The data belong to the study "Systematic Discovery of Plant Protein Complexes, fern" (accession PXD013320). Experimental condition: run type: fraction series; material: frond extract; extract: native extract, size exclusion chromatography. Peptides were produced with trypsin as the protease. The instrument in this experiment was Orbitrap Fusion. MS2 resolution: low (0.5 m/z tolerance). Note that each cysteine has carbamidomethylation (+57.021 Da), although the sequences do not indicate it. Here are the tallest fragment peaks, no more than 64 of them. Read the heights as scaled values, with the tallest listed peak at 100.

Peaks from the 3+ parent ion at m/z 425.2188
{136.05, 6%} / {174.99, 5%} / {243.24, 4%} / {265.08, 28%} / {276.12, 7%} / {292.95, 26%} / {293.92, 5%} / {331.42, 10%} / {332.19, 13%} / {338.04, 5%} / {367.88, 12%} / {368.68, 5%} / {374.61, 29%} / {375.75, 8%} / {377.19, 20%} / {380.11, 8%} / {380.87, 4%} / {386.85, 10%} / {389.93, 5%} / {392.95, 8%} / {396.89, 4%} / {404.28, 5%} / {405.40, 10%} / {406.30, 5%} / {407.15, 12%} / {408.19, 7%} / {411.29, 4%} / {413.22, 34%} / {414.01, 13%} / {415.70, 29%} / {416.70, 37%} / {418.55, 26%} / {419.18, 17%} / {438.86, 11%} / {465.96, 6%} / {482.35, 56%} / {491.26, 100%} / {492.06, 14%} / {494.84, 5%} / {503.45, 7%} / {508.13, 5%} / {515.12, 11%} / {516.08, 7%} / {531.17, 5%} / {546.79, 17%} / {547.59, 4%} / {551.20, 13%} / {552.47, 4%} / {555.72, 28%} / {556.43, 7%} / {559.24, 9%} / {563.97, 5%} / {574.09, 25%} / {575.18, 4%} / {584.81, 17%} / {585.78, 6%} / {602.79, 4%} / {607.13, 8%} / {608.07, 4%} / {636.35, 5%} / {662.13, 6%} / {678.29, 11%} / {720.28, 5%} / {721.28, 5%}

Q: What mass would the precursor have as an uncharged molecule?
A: Applying (m/z − 1.00728) × 3 yields 1272.635 Da.

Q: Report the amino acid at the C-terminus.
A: The residue is lysine (K).

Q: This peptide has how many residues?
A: 11 amino acid residues.

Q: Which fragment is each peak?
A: 265.08 = a2; 292.95 = b2; 377.19 = y7^2; 380.11 = b6^2; 419.18 = prec-H2O^3; 482.35 = y9-H2O^2; 491.26 = y9^2; 515.12 = y5; 555.72 = y10^2

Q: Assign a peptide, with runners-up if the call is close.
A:
* YEEVTHPGTLK [near certain]

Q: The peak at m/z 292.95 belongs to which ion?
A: The identity of the m/z 292.95 peak is b2: the first 2 residues (YE), charge 1+.

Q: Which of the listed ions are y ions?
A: y5, y7, y9 and y10.

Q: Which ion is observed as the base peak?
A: Peak at m/z 491.26, assigned y9^2: the last 9 residues (EVTHPGTLK), charge 2+.

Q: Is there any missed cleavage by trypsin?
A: It has none.